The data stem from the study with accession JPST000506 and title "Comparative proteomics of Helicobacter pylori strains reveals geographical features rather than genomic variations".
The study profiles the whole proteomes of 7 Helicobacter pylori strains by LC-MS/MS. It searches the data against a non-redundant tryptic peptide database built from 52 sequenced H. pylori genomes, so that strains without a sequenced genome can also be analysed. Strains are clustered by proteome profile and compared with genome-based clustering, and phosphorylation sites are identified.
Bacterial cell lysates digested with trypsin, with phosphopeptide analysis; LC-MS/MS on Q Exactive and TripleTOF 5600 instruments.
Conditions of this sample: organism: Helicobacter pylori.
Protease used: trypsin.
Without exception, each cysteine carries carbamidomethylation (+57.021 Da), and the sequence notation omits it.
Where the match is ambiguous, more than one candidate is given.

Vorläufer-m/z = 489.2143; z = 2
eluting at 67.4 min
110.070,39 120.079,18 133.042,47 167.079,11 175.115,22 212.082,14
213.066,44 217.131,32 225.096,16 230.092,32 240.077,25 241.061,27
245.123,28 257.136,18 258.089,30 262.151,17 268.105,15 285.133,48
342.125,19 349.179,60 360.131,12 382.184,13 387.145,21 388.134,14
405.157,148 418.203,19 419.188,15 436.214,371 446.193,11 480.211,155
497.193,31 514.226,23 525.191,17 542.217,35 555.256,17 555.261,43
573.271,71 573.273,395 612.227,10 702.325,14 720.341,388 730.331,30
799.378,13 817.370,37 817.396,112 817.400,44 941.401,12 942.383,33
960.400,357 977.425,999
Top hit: CPFHSSSR [almost certain]
Mods: only the fixed ones; Monoisotopic mass: 976.4185 Da; Bond coverage: 6 of 7; Protein match: Catalase (katA, P77872); Protein's organism: Helicobacter pylori; Observed mass: 976.414 Da; Order not fixed by the main ion series: S7-R8
Peak identities: 262.151 is y2; 349.179 is y3; 436.214 is y4; 573.273 is y5; 720.341 is y6; 817.396 is y7; 258.089 is b2; 405.157 is b3; 542.217 is b4; 245.123 is y2-NH3; 418.203 is y4-H2O; 419.188 is y4-NH3; 555.261 is y5-H2O; 702.325 is y6-H2O; 799.378 is y7-H2O; 240.077 is b2-H2O; 387.145 is b3-H2O; 133.042 is a1; 230.092 is a2; 480.211 is precursor-H2O²⁺; 977.425 is precursor; 225.096 is HS internal; 285.133 is FH internal; 382.184 is PFH internal; 110.070 is imm. H; 120.079 is imm. F